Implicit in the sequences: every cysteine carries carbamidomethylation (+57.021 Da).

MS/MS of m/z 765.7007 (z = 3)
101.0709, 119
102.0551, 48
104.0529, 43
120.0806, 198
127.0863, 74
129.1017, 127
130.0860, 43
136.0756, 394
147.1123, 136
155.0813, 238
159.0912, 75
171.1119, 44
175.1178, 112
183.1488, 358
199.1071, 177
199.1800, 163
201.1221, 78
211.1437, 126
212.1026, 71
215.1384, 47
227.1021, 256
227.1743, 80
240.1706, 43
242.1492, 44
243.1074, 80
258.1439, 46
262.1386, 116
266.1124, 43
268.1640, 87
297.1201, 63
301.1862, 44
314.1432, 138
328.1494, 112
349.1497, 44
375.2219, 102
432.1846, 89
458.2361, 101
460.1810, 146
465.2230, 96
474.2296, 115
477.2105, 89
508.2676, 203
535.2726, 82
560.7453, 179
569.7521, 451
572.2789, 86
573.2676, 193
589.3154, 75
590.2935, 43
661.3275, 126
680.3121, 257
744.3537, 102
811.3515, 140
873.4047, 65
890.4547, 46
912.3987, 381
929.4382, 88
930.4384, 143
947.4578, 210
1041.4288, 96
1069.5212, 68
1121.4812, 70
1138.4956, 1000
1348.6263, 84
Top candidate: QNAYIATQGPLPETMGDFWR (99%)
Mass error: +0.6 ppm; Cleavages seen: 13 of 19; Species: Homo sapiens; Neutral mass: 2294.080 Da
Ions assigned: 101.0709 is a1, 102.0551 is Imm-E, 104.0529 is Imm-M, 120.0806 is Imm-F, 127.0863 is internal GP-CO, 136.0756 is Imm-Y, 155.0813 is internal GP, 159.0912 is Imm-W, 175.1178 is y1, 183.1488 is internal PL-CO, 199.1071 is internal PE-CO, 211.1437 is internal PL, 227.1021 is internal PE, 243.1074 is b2, 268.1640 is internal GPL, 297.1201 is b3-NH3, 314.1432 is b3, 328.1494 is internal PET, 349.1497 is internal NAY, 460.1810 is b4-NH3, 477.2105 is b4, 508.2676 is y3, 560.7453 is y9-H2O 2+, 569.7521 is y9 2+, 572.2789 is b5-H2O, 573.2676 is b5-NH3, 590.2935 is b5, 661.3275 is b6, 680.3121 is y5, 744.3537 is b7-H2O, 811.3515 is y6, 873.4047 is b8-NH3, 912.3987 is y7, 929.4382 is b9-H2O, 930.4384 is b9-NH3, 947.4578 is b9, 1041.4288 is y8, 1121.4812 is y9-NH3, 1138.4956 is y9, 1348.6263 is y11

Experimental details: Sample species: Homo sapiens. FFPE tissue microdissection, protein extraction, digestion, LC-MS/MS on Q Exactive; total protein approach quantification. Proteins were proteolysed with trypsin. Tandem mass spectra were obtained by HCD.